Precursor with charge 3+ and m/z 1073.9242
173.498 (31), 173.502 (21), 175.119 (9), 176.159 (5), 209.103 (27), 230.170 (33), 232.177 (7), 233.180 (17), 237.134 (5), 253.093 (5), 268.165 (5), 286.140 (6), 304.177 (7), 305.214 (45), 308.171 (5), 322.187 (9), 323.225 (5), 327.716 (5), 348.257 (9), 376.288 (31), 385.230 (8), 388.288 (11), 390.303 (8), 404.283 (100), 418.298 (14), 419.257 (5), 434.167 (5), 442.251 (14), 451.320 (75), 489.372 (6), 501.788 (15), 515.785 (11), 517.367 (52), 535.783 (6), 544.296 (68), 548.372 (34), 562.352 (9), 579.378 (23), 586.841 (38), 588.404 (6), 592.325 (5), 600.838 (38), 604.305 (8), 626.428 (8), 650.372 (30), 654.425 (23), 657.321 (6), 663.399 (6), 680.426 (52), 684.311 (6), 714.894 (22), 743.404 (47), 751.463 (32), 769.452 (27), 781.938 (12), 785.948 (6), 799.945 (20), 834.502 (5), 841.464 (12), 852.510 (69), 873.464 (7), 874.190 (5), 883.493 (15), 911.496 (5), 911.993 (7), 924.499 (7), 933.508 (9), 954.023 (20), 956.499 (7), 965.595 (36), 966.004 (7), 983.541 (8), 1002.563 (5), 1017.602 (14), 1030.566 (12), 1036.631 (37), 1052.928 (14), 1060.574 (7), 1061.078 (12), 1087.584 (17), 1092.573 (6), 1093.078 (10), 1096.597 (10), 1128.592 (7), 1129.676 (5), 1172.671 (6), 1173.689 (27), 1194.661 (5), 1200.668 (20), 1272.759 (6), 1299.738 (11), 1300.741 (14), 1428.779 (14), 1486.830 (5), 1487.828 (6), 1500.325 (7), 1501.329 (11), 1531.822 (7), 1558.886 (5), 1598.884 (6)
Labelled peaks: 451.320 [y1 +K(tmtpro)], 579.378 [y2 +Q], 680.426 [y3 +T], 751.463 [y4 +A], 852.510 [y5 +T], 965.595 [y6 +I], 1036.631 [y7 +A], 1173.689 [y8 +H], 1272.759 [y9 +V], 404.283 [b1 +(tmtpro)-V], 517.367 [b2 +I], 654.425 [b3 +H], 327.716 [b3^2+], 769.452 [b4 +D], 385.230 [b4^2+], 883.493 [b5 +N], 442.251 [b5^2+], 1030.566 [b6 +F], 515.785 [b6^2+], 1087.584 [b7 +G], 544.296 [b7^2+], 1200.668 [b8 +I], 600.838 [b8^2+], 1299.738 [b9 +V], 650.372 [b9^2+], 1428.779 [b10 +E], 714.894 [b10^2+], 743.404 [b11^2+ +G], 1598.884 [b12 +L], 799.945 [b12^2+], 873.464 [b13^2+ +M(ox)], 1092.573 [b17^2+], 562.352 [y2-NH3], 663.399 [y3-NH3], 834.502 [y5-H2O], 535.783 [b7-NH3^2+], 592.325 [b8-NH3^2+], 966.004 [b15-NH3^2+], 376.288 [a1], 489.372 [a2], 626.428 [a3], 1002.563 [a6], 1172.671 [a8], 209.103 [HA internal], 237.134 [VH internal], 253.093 [HD internal], 286.140 [VEG internal], 308.171 [VHA internal], 322.187 [HAI internal], 434.167 [DNFG internal], 305.214 [whole tag], 1093.078 [b17^2+ isotope], 1300.741 [b9 isotope]
Rank 1: (tmtpro)-VIHDNFGIVEGLM(ox)TTVHAITATQK(tmtpro) (0.99)
Modifications: a TMTpro tag on the N-terminus, oxidation on M13 and a TMTpro tag on K24 | Formula: C131[13C]14H237N33[15N]4O42S | Monoisotopic mass: 3218.7619 Da | Precursor error: -3.4 ppm | Explained intensity: 69% | Bonds covered: 22 of 23 | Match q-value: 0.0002 | Precursor neutral mass: 3218.751 Da

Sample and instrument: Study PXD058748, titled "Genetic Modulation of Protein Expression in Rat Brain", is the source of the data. Species of origin: Rattus norvegicus. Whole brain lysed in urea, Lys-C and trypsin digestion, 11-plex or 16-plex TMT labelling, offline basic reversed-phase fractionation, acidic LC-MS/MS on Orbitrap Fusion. Recorded for this sample: material: whole brain. The protease used was trypsin. Instrument: Orbitrap Fusion; fragmentation: HCD.